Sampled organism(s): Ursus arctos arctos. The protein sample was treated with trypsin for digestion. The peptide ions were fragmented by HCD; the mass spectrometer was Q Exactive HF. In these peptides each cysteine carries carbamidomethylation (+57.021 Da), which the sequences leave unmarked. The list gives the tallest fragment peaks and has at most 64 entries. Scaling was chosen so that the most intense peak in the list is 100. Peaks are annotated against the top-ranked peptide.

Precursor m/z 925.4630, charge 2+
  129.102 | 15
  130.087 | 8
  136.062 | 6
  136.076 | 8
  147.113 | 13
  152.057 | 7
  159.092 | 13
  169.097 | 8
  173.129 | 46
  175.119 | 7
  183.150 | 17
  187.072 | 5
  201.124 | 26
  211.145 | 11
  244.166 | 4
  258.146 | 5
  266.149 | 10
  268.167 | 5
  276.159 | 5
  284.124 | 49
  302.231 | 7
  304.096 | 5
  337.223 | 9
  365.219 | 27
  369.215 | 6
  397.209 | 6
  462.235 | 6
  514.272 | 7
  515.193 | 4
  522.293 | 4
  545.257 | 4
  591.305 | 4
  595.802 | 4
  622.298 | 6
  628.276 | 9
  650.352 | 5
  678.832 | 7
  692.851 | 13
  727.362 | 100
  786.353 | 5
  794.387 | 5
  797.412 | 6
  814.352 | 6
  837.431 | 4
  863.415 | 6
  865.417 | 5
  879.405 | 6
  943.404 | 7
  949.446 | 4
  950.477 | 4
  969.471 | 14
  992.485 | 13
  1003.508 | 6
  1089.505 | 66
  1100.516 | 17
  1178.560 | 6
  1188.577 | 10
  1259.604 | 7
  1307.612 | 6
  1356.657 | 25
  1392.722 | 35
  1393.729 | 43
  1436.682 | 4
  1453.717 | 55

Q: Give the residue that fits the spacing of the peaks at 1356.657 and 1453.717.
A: A residue mass of 97.053, that of proline (P), matches the observed gap of 97.060.

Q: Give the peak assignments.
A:
- 147.113: y1
- 276.159: y2
- 462.235: y3
- 863.415: y6
- 1089.505: y8
- 545.257: y8^2
- 1188.577: y9
- 1259.604: y10
- 1356.657: y11
- 678.832: y11^2
- 1453.717: y12
- 727.362: y12^2
- 187.072: b2
- 284.124: b3
- 397.209: b4
- 129.102: y1-H2O
- 130.087: y1-NH3
- 258.146: y2-H2O
- 1436.682: y12-NH3
- 369.215: a4
- 169.097: int. AP
- 183.150: int. PL-CO
- 211.145: int. PL
- 266.149: int. PPA
- 268.167: int. PAV
- 365.219: int. PPAV
- 515.193: int. PECQ
- 628.276: int. PECQL
- 814.352: int. PECQLW
- 159.092: immonium W

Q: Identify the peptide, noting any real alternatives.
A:
1) DAPLPPAVPECQLWEK - secure

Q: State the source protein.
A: Complement component C7 (C7, A0A452RW50, Ursus americanus), residues 592 to 607 (other genes whose proteins hold it: 1).

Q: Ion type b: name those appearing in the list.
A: b2, b3 and b4.

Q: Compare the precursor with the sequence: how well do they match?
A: Calculation gives m/z 925.4613, hence an error of +1.9 ppm.

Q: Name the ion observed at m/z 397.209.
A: The identity of the m/z 397.209 peak is b4: the first 4 residues (DAPL), charge 1+.